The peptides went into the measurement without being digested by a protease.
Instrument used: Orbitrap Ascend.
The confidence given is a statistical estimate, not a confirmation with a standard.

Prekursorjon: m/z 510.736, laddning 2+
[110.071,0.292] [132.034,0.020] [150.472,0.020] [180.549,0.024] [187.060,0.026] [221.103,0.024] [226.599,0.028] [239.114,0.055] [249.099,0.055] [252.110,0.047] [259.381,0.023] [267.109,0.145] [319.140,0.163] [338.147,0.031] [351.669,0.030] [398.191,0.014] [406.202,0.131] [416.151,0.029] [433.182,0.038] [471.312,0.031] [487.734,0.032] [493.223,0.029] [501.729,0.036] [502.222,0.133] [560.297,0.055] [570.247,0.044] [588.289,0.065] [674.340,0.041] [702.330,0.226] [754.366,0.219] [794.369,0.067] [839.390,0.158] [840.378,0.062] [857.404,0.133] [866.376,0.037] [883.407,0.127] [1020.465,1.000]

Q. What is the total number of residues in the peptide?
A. 8 residues long.

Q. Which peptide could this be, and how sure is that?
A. HEALHNHY
Match probability: 0.99

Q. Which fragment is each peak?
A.
319.14  y(2)+ +HY
433.18  y(3)+ +N
570.25  y(4)+ +H
754.37  y(6)+ +AL
883.41  y(7)+ +E
267.11  b(2)+ +HE
338.15  b(3)+ +A
588.29  b(5)+ +LH
702.33  b(6)+ +N
351.67  b(6)++
839.39  b(7)+ +H
416.15  y(3)-NH3+
866.38  y(7)-NH3+
249.10  b(2)-H2O+
239.11  a(2)+
560.30  a(5)+
674.34  a(6)+
501.73  p-H2O++
502.22  p-NH3++
1020.47  p+
252.11  HN internal
110.07  H immonium

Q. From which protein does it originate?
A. Immunoglobulin gamma-1 heavy chain (P0DOX5), residues 431 to 438; it is shared, with other genes numbering 3.